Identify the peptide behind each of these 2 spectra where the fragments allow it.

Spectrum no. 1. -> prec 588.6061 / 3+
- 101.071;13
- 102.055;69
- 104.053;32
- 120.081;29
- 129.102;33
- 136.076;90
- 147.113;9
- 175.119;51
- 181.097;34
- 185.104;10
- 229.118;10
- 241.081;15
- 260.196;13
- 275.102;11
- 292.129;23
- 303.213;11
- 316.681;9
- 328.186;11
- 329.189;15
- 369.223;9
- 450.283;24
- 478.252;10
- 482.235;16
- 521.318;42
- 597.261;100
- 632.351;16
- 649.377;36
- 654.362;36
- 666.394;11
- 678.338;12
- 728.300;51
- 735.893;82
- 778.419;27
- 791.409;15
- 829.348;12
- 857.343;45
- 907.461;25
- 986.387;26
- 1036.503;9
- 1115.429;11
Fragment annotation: 175.119 [y1+] | 303.213 [y2+] | 450.283 [y3+] | 521.318 [y4+] | 649.377 [y5+] | 778.419 [y6+] | 907.461 [y7+] | 1036.503 [y8+] | 185.104 [b1+] | 482.235 [b4+] | 597.261 [b5+] | 728.300 [b6+] | 857.343 [b7+] | 986.387 [b8+] | 1115.429 [b9+] | 632.351 [y5-NH3+] | 316.681 [y5-NH3++] | 829.348 [a7+] | 101.071 [imm(Q)] | 102.055 [imm(E)] | 104.053 [imm(M)] | 120.081 [imm(F)]
Top candidate: [+27.9949]-RPAEDMEEEQAFKR - highly likely, 85%
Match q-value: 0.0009

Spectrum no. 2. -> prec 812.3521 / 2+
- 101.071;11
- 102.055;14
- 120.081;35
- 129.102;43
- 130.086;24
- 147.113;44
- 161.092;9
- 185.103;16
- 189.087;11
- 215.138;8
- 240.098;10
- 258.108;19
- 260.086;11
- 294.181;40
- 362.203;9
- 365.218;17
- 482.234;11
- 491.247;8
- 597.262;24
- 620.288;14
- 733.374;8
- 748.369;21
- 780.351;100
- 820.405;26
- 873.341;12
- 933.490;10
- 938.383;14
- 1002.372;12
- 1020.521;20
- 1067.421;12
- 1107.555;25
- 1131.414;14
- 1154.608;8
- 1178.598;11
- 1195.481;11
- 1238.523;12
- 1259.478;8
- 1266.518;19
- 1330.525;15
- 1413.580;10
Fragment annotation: 147.113 [y1+] | 294.181 [y2+] | 365.218 [y3+] | 185.103 [b1+] | 482.234 [b4+] | 597.262 [b5+] | 873.341 [b7+] | 1002.372 [b8+] | 1131.414 [b9+] | 1259.478 [b10+] | 1330.525 [b11+] | 129.102 [y1-H2O+] | 130.086 [y1-NH3+] | 938.383 [b8-CH4SO+] | 1067.421 [b9-CH4SO+] | 1195.481 [b10-CH4SO+] | 1266.518 [b11-CH4SO+] | 1413.580 [b12-CH4SO+] | 780.351 [parent-CH4SO++] | 101.071 [imm(Q)] | 102.055 [imm(E)] | 120.081 [imm(F)]
Top candidate: [+27.9949]-RPAEDM[+15.9949]EEEQAFK - more likely than not, 80%

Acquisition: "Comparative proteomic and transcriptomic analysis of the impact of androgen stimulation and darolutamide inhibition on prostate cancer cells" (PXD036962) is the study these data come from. The sample was taken from Homo sapiens. Androgen-sensitive VCaP prostate cancer cells were stimulated with the synthetic androgen R1881 and treated with the AR antagonist darolutamide, and profiled by label-free proteomics at two time points. The study compares protein responses with transcript responses to androgen stimulation and AR inhibition. Sample details: strain: VCaP; material: prostate cancer cell line. The digesting enzyme was trypsin. Measured on Q Exactive Plus (HCD).